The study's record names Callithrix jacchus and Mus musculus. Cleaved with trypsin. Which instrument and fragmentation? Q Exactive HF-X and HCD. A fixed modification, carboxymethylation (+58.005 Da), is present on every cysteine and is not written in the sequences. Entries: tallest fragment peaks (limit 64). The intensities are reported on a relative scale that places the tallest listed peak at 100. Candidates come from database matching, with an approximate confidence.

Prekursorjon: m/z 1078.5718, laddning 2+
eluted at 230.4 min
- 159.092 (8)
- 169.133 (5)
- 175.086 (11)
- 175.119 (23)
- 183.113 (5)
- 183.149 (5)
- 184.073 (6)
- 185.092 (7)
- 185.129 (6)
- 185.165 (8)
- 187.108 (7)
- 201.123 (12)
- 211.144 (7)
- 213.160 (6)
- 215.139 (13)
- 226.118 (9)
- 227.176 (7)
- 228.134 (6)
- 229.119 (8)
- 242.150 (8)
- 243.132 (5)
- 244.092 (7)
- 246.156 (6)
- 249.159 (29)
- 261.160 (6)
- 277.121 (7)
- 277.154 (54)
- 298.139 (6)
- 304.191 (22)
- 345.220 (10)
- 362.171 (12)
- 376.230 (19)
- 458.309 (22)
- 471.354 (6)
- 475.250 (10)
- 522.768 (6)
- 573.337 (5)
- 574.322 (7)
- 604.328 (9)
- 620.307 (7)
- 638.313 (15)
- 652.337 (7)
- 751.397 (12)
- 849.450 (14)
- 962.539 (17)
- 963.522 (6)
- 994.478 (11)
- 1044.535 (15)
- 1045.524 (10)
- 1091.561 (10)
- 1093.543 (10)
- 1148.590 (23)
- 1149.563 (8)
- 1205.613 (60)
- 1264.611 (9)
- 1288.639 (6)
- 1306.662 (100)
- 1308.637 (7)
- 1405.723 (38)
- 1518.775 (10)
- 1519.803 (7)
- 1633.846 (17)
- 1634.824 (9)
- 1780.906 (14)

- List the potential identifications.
  YLVFDLVTGGELFEDIVAR - 99%

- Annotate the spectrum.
  175.119 y1 | 183.113 internal-VT-H2O | 185.165 internal-LV-CO | 201.123 internal-VT | 213.160 internal-LV | 215.139 internal-EL-CO | 229.119 internal-DL | 243.132 internal-EL | 244.092 internal-GGE | 246.156 y2 | 249.159 a2 | 261.160 internal-LF | 277.154 b2 | 345.220 y3 | 362.171 internal-VFD | 376.230 b3 | 458.309 y4 | 573.337 y5 | 620.307 b5-H2O | 638.313 b5 | 751.397 b6 | 849.450 y7 | 962.539 y8 | 1091.561 y9 | 1148.590 y10 | 1205.613 y11 | 1288.639 y12-H2O | 1306.662 y12 | 1405.723 y13 | 1633.846 y15 | 1780.906 y16

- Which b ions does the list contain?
  b2, b3, b5 and b6.